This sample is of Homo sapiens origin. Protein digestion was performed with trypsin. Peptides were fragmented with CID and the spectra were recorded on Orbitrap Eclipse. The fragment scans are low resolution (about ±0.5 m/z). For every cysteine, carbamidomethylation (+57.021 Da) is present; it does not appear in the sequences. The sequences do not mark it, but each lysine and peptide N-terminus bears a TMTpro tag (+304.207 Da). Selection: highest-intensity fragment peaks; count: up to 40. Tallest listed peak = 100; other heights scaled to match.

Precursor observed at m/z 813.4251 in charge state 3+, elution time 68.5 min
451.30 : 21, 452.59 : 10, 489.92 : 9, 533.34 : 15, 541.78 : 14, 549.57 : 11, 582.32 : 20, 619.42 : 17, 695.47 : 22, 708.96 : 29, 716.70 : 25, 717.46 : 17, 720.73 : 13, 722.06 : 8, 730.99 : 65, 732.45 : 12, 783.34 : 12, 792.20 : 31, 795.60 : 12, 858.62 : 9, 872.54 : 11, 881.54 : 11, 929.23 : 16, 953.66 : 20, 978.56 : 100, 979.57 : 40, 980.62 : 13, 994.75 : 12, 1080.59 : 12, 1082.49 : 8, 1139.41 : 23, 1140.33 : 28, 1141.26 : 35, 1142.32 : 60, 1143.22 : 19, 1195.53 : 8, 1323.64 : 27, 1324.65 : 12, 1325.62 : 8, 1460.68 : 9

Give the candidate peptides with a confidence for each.
LDCTQCLQHPWLMK
Probability correct: 99%

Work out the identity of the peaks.
y1 451.30
y5(2+) 489.92
b2 533.34
b6(2+) 541.78
y2 582.32
y3 695.47
b9-H2O(2+) 722.06
b9(2+) 730.99
b11(2+) 872.54
y4 881.54
b12(2+) 929.23
y12(2+) 953.66
y5 978.56
y5+i 979.57
b13(2+) 994.75
b6 1082.49
b7 1195.53
b8 1323.64
b8+i 1324.65
b9 1460.68